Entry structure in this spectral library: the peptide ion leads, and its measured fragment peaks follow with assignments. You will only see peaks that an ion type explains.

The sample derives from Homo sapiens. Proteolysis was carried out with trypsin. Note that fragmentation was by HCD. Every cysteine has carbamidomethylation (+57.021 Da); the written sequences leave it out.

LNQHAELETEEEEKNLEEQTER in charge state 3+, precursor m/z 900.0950
110.073 15 imm(H)
175.121 22 y1
228.136 24 b2
243.112 8 internal NQ
259.094 9 internal EE
356.196 19 b3
405.214 11 y3
465.262 23 a4
493.257 28 b4
533.273 23 y4
564.294 28 b5
573.797 25 y9++
638.318 20 y10++
662.317 43 y5
693.336 24 b6
702.840 9 y11++
767.362 16 y12++
781.699 31 y19+++
791.359 61 y6
806.426 15 b7
832.381 8 b14-NH3++
862.399 22 y21+++
882.405 24 y14++
894.422 69 precursor-NH3+++
897.919 8 b15++
898.423 13 b15++ M+1
904.446 45 y7
935.468 26 b8
946.930 16 y15++
954.458 9 b16++
1001.464 11 y8-NH3
1003.475 28 y16++
1018.490 100 y8
1036.515 10 b9
1058.987 9 y17-H2O++
1059.483 16 y17-NH3++
1067.997 37 y17++
1068.493 54 y17++ M+1
1095.000 12 y18-NH3++
1103.515 81 y18++
1146.585 27 y9
1163.534 9 y19-NH3++
1165.555 12 b10
1172.045 56 y19++
1227.557 14 y20-NH3++
1236.079 9 y20++
1275.625 16 y10
1294.604 12 b11
1423.643 16 b12
1552.695 18 b13
Conf.: firm

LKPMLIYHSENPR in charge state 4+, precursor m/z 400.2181
110.072 58 imm(H)
136.076 24 imm(Y)
175.119 26 y1
255.146 10 y2-NH3
272.172 41 y2
342.185 11 internal PML
361.172 24 y6-H2O++
370.178 100 y6++
386.216 15 y3
414.213 11 internal IYH
442.704 20 y7-H2O++
451.710 66 y7++
470.282 18 b4
495.597 10 y12+++
508.252 42 y8++
515.257 14 y4
564.794 25 y9++
566.337 8 b5-NH3
583.363 12 b5
602.290 96 y5
678.840 14 y11++
739.347 33 y6
902.412 22 y7
Conf.: firm